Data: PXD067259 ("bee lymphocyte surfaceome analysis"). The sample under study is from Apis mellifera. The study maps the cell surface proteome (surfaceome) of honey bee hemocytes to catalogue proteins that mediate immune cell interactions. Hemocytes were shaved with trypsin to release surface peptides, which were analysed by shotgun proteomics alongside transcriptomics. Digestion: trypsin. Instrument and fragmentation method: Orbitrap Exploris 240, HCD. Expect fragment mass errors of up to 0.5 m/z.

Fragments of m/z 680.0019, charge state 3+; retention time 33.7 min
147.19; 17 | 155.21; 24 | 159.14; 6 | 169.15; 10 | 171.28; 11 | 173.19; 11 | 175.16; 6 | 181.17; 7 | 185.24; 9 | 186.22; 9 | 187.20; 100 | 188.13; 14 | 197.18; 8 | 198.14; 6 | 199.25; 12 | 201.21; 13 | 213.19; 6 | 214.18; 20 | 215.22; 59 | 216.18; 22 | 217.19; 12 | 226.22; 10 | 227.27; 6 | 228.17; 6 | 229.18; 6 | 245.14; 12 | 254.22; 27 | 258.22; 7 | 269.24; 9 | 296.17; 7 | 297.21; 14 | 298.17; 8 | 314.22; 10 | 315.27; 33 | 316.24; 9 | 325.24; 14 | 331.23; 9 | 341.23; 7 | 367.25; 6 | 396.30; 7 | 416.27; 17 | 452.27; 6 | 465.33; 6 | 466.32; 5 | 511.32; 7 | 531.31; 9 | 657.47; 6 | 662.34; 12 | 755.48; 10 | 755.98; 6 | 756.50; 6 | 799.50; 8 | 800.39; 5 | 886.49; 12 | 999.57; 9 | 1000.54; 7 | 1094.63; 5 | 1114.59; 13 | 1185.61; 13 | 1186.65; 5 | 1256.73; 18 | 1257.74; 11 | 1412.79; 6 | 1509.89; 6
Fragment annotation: y1 = 147.19, a2 = 187.20, b2-18 = 197.18, y2-17 = 201.21, b2 = 215.22, b3-18 = 296.17, y3-18 = 297.21, b3 = 314.22, y3 = 315.27, y4 = 416.27, y5 = 531.31, y6 = 662.34, y15^2+ = 755.48, y7 = 799.50, y7 13C = 800.39, y8 = 886.49, y9 = 999.57, y9 13C = 1000.54, y10 = 1114.59, y11 = 1185.61, y11 13C = 1186.65, y12 = 1256.73, y12 13C = 1257.74, y14 = 1412.79, y15 = 1509.89
Best hit: DVVNTPGVAADLSHMDTPAK (0.99)
Modifications: none
Theoretical neutral mass: 2036.9837 Da
Share of listed intensity explained: 53%
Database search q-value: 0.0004
Protein: Malate dehydrogenase (408950, A0A7M7R6T1)
Protein positions: 60-79
Precursor neutral mass: 2036.984 Da
Termini: one end was not made by the enzyme